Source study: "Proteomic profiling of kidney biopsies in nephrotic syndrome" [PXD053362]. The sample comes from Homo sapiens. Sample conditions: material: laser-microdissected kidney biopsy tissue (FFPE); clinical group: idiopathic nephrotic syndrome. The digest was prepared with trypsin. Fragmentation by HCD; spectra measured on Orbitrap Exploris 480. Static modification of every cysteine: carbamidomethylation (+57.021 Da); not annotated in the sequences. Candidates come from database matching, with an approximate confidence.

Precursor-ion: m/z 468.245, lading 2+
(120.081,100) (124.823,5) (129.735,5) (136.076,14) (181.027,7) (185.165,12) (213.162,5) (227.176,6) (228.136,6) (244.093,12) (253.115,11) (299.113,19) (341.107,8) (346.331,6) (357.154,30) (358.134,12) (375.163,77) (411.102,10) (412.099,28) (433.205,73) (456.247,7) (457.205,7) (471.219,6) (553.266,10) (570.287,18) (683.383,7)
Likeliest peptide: LVDQNIFS
How sure: 60%
Precursor neutral mass: 934.475 Da
Identified fragments:
immonium F	120.081
a2	185.165
b2	213.162
y2	253.115
b4	456.247
internal VDQN	457.205
internal DQNI	471.219
b5-NH3	553.266
b5	570.287
b6	683.383